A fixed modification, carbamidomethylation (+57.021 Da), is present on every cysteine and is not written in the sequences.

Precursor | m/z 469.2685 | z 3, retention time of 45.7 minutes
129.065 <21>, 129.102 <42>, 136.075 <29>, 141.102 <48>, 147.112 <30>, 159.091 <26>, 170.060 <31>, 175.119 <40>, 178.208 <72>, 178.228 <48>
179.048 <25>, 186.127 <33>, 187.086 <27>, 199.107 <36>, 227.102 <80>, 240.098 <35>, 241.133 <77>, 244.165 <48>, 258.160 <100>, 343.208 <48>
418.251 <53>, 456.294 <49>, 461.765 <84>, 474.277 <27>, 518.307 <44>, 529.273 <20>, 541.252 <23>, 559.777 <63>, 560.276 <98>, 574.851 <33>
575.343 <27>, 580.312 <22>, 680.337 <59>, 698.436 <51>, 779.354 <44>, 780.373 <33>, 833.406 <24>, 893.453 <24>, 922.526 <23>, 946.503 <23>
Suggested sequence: EQLLSHK[GG]LPAR
Chance of being right: 99%
Runners-up: none found
PTMs: a diglycine remnant of ubiquitin on K7
Chemical formula: C61H104N20O18
Theoretical neutral mass: 1404.7837 Da
Cleavages seen: 8 of 10
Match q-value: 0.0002
Protein: E3 ubiquitin-protein ligase listerin (LTN1, O94822)
Protein positions: 1356-1366
Residues the ladder does not order: E1-Q2, P9-A10
Assignments:
175.119	y1
240.098	b2-H2O
343.208	y3
418.251	y6 2+
456.294	y4
461.765	y7 2+
518.307	y8 2+
574.851	y9 2+
698.436	y5
922.526	y7

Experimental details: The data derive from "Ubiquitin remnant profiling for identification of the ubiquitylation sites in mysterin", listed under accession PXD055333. The sample comes from Homo sapiens. Experimental condition: strain: HEK293T; material: cells; genotype: mysterin wild type overexpression; extract: K-ε-GG ubiquitin remnant peptide enrichment. The digest was prepared with trypsin. Peptides were fragmented with HCD and the spectra were recorded on Orbitrap Fusion Lumos.